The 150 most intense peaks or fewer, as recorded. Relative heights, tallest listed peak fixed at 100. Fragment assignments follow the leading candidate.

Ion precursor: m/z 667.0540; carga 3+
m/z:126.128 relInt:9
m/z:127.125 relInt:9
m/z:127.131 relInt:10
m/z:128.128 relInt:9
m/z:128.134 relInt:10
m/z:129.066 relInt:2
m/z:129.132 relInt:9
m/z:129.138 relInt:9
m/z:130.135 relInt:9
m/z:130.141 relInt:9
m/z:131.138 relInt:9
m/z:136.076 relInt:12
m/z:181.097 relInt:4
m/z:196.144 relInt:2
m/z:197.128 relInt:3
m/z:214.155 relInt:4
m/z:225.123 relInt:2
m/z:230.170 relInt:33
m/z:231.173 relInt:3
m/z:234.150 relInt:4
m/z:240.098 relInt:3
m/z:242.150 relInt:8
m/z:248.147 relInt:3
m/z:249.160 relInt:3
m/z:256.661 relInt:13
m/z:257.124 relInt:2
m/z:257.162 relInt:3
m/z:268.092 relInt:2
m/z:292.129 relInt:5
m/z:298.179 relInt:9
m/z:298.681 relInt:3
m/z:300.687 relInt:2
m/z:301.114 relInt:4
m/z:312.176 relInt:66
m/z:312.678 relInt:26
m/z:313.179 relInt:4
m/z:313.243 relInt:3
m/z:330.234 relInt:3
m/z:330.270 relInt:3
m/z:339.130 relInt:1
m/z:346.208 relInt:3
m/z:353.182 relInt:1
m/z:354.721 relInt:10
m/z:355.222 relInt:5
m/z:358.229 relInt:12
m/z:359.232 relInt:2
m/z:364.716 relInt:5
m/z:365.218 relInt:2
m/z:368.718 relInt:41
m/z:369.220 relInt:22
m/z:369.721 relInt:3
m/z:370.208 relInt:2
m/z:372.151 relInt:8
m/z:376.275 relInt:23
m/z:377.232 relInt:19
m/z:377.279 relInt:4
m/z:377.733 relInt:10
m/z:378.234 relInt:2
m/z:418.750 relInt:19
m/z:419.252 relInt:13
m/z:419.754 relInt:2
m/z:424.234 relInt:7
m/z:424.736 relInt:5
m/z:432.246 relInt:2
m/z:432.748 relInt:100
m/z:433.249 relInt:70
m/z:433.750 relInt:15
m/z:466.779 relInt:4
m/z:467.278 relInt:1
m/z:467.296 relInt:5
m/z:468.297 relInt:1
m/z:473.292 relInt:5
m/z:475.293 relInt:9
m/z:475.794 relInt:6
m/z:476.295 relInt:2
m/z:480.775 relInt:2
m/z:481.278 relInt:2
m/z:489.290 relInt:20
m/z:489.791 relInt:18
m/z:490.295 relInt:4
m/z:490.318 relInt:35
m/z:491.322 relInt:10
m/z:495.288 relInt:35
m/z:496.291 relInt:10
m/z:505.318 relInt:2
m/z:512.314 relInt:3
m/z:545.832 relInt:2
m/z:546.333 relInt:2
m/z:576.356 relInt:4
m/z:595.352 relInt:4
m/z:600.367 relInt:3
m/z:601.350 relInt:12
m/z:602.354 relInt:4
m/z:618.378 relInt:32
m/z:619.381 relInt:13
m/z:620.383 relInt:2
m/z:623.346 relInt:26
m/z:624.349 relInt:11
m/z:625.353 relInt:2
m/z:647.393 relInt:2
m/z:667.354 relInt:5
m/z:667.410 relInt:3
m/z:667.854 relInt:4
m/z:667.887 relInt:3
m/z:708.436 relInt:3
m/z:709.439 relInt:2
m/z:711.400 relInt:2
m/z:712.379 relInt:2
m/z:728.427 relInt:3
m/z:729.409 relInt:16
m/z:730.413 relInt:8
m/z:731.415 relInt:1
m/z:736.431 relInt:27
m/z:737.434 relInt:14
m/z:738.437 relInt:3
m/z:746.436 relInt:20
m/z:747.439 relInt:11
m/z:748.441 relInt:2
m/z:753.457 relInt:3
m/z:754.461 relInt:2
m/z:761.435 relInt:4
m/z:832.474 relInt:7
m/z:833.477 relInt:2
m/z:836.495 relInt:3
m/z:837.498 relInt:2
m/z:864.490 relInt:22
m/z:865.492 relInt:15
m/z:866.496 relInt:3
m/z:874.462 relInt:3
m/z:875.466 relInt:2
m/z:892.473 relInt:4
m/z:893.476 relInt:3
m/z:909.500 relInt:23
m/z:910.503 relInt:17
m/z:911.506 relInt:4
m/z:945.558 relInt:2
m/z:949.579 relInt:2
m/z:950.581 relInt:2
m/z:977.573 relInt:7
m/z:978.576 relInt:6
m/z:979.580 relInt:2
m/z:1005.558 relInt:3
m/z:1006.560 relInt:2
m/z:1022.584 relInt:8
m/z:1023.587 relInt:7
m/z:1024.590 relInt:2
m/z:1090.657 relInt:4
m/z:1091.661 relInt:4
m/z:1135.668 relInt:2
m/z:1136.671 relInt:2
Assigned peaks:
reporter	126.128
reporter	127.125
reporter	127.131
reporter	128.128
reporter	128.134
reporter	129.132
reporter	129.138
reporter	130.135
reporter	130.141
reporter	131.138
imm Y	136.076
int QL-28	214.155
intact tag	230.170
intact tag iso1	231.173
int QL	242.150
b2^2	248.147
int QQ	257.124
int YQ	292.129
b3^2	312.176
b3^2 iso1	312.678
b3^2 iso2	313.179
a1	330.234
b1	358.229
b1 iso1	359.232
b4^2	368.718
b4^2 iso1	369.220
b4^2 iso2	369.721
int QLQ	370.208
y1	376.275
y1 iso1	377.279
b5-17^2	424.234
b5-17^2 iso1	424.736
b5^2	432.748
b5^2 iso1	433.249
b5^2 iso2	433.750
a2	467.296
a2 iso1	468.297
y2-17	473.292
b6-17^2	480.775
b6-17^2 iso1	481.278
b6^2	489.290
b6^2 iso1	489.791
b6^2 iso2	490.295
y2	490.318
y2 iso1	491.322
b2	495.288
b2 iso1	496.291
b7^2	545.832
b7^2 iso1	546.333
a3	595.352
y3-18	600.367
y3-17	601.350
y3-17 iso1	602.354
y3	618.378
y3 iso1	619.381
y3 iso2	620.383
b3	623.346
b3 iso1	624.349
b3 iso2	625.353
a4	708.436
a4 iso1	709.439
y4-18	728.427
y4-17	729.409
y4-17 iso1	730.413
y4-17 iso2	731.415
b4	736.431
b4 iso1	737.434
b4 iso2	738.437
y4	746.436
y4 iso1	747.439
y4 iso2	748.441
a5	836.495
a5 iso1	837.498
b5	864.490
b5 iso1	865.492
b5 iso2	866.496
y5-17	892.473
y5-17 iso1	893.476
y5	909.500
y5 iso1	910.503
y5 iso2	911.506
a6	949.579
a6 iso1	950.581
b6	977.573
b6 iso1	978.576
b6 iso2	979.580
y6-17	1005.558
y6-17 iso1	1006.560
y6	1022.584
y6 iso1	1023.587
y6 iso2	1024.590
b7	1090.657
b7 iso1	1091.661
y7	1135.668
y7 iso1	1136.671
Peptide candidates: {"(tmt)-QHQLQILYQQNK(tmt)": "99%"}
Modified residues: a TMT 6/10/11-plex tag on the N-terminus and a TMT 6/10/11-plex tag on K12
Molecular formula: C84[13C]8H149N23[15N]2O24
Stretches of unproven order: none

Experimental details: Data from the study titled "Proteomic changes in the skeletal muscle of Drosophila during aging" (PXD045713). The sample material stems from Drosophila melanogaster. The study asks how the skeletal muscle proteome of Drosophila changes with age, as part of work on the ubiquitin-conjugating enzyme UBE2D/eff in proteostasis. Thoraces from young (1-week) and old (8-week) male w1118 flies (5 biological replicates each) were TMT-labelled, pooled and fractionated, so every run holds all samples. Sample conditions: run type: fraction series; strain: w1118; material: thorax (skeletal muscle), male; mixed conditions: age 1 week and 8 weeks; fraction: 1. Proteins were digested with trypsin. How were the spectra acquired? On Orbitrap Fusion, using HCD.